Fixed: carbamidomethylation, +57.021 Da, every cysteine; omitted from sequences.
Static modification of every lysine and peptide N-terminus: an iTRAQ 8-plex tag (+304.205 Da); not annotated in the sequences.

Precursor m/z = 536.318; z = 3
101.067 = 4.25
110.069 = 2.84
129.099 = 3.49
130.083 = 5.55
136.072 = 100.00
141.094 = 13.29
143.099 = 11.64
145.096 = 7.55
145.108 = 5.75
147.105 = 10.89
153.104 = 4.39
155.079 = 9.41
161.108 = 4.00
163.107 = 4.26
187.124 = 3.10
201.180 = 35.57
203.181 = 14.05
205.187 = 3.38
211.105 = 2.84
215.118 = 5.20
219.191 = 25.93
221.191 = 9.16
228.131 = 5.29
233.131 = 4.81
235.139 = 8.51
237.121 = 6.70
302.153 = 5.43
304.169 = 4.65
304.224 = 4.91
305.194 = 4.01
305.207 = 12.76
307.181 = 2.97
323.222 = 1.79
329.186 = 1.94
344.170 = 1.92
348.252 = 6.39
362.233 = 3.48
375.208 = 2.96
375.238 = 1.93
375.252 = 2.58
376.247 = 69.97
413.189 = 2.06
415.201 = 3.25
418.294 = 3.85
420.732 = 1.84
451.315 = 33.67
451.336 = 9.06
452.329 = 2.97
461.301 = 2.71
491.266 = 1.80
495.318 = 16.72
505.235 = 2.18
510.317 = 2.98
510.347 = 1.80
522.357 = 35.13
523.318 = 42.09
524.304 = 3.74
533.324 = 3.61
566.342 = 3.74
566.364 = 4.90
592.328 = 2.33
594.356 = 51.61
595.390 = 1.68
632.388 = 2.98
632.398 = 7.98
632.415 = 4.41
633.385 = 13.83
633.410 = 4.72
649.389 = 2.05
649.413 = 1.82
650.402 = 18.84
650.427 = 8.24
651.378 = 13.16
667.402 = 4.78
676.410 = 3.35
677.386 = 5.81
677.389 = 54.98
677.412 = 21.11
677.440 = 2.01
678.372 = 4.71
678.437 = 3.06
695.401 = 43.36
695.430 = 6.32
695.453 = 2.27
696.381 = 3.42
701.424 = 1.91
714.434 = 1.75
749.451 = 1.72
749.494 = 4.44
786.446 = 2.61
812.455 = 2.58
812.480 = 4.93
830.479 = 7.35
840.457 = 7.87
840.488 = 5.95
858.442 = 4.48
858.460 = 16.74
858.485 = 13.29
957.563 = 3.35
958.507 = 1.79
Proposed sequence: AFATYVQAK - confident
Molecular formula: C61[13C]14H119N17[15N]2O19
Identified fragments: int VQ at 228.131, a1 at 348.252, y4++ at 375.238, b1 at 376.247, y1 at 451.315, a2 at 495.318, y2 at 522.357, b2 at 523.318, a3 at 566.364, b3 at 594.356, y3-H2O at 632.398, y3-NH3 at 633.385, y3 at 650.402, a4 at 667.402, b4-H2O at 677.389, b4 at 695.401, y4 at 749.494, b5-H2O at 840.457, b5 at 858.460

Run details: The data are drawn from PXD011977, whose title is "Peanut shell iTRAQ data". Species: Arachis hypogaea. Sample details: run type: fraction series; material: shell; extract: high-pH reversed-phase peptide fraction; itraq channels: mixed treatment conditions. Proteolysis: trypsin. Instrument: TripleTOF 5600.